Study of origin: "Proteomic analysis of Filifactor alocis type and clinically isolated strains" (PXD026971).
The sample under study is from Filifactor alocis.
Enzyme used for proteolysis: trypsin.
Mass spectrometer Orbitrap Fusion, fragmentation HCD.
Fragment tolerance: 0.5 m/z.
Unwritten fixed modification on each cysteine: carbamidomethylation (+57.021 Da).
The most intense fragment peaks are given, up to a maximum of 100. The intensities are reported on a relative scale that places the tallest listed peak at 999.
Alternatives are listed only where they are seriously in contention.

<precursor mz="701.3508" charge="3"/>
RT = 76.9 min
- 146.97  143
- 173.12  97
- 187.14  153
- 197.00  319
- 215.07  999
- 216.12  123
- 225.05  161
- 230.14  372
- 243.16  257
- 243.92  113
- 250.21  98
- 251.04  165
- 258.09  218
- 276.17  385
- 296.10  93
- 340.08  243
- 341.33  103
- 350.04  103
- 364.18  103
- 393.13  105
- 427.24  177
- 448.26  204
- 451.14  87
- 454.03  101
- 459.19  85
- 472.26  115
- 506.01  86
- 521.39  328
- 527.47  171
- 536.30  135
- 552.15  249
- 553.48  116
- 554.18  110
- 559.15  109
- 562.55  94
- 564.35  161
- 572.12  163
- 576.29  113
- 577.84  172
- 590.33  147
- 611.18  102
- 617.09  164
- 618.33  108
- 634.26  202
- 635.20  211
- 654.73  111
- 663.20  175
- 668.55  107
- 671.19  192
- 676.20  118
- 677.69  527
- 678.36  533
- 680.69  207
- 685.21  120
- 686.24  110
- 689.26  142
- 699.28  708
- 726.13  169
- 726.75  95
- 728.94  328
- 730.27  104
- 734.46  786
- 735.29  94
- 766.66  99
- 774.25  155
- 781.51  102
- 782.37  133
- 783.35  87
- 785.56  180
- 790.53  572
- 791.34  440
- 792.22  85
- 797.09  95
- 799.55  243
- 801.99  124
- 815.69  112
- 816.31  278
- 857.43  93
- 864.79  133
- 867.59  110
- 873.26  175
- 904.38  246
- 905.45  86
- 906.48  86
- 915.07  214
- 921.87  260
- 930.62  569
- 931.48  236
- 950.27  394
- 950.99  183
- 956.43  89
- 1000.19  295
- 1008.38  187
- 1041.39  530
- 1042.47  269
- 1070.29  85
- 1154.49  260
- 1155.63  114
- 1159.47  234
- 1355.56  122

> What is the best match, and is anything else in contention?
- EIDNYISLIHIQSQGDEK | 99%

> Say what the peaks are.
146.97 (y1) | 215.07 (a2) | 225.05 (b2-H2O or y4++) | 243.16 (b2) | 258.09 (y2-H2O) | 276.17 (y2) | 340.08 (b3-H2O) | 448.26 (y4) | 472.26 (b4) | 521.39 (y9++) | 576.29 (y5) | 577.84 (y10++) | 634.26 (y11++) | 635.20 (b5) | 663.20 (y6) | 677.69 (y12++) | 730.27 (b6-H2O) | 734.46 (y13++) | 774.25 (y7-NH3) | 873.26 (y15++) | 904.38 (y8) | 905.45 (y8 M+1) | 930.62 (y16++) | 1041.39 (y9) | 1042.47 (y9 M+1) | 1154.49 (y10) | 1155.63 (y10 M+1)

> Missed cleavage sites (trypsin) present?
None.

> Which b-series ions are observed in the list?
b2, b4 and b5.